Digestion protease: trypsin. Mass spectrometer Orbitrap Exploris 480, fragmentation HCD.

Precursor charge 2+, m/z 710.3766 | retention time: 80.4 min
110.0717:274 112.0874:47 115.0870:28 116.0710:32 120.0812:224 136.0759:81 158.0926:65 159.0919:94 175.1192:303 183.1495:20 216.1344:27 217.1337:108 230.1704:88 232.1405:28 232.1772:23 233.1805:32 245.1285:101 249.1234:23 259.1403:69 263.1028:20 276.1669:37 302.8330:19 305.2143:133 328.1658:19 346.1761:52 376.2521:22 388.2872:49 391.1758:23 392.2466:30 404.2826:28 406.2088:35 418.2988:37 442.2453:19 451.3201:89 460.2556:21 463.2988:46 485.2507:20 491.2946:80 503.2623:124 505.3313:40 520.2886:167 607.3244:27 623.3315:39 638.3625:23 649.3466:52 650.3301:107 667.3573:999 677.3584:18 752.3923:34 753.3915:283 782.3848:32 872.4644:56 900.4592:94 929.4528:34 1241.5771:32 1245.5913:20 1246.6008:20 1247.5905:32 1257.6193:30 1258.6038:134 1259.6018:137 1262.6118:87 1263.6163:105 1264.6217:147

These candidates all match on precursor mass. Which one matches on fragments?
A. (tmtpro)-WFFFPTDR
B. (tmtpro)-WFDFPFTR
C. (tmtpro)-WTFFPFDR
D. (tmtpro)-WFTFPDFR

Best fit: B

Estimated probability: 99%
Annotation: 175.12 is y1, 276.17 is y2, 520.29 is y4, 667.36 is y5, 782.38 is y6, 929.45 is y7, 491.29 is b1, 638.36 is b2, 753.39 is b3, 900.46 is b4, 158.09 is y1-NH3, 259.14 is y2-NH3, 406.21 is y3-NH3, 503.26 is y4-NH3, 649.35 is y5-H2O, 650.33 is y5-NH3, 463.30 is a1, 872.46 is a4, 217.13 is int(FP-CO), 245.13 is int(FP), 249.12 is int(FT), 263.10 is int(FD), 328.17 is int(PFT-H2O), 346.18 is int(PFT), 112.09 is immonium R-NH3, 120.08 is immonium F, 159.09 is immonium W, 305.21 is intact tag